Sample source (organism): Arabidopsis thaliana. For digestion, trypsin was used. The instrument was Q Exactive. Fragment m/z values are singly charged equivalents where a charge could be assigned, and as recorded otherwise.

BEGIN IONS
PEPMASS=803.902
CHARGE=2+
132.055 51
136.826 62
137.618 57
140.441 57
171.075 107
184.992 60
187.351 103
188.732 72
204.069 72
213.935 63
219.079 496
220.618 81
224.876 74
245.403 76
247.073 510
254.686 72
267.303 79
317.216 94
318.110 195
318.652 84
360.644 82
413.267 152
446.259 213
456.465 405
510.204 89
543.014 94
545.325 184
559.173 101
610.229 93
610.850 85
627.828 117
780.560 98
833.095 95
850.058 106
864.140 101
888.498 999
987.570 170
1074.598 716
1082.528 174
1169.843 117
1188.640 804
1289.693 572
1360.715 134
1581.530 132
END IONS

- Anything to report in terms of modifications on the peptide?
  No reportable modification.

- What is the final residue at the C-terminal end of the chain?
  Lysine, written K.

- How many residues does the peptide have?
  A total of 15 residues.

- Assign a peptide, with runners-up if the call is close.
  DMATNSVTELVEAVK - 99%

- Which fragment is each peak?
  219.079: a2
247.073: b2
317.216: y3
318.110: b3
446.259: y4
545.325: y5
888.498: y8
987.570: y9
1074.598: y10
1188.640: y11
1289.693: y12
1360.715: y13

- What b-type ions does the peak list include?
  b2 and b3.

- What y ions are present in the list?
  y3, y4, y5, y8, y9, y10, y11, y12 and y13.

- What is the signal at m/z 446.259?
  At m/z 446.259: y4, corresponding to the last 4 residues (EAVK), charge 1+.

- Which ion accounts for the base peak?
  It is y8 at m/z 888.498: the last 8 residues (TELVEAVK), charge 1+.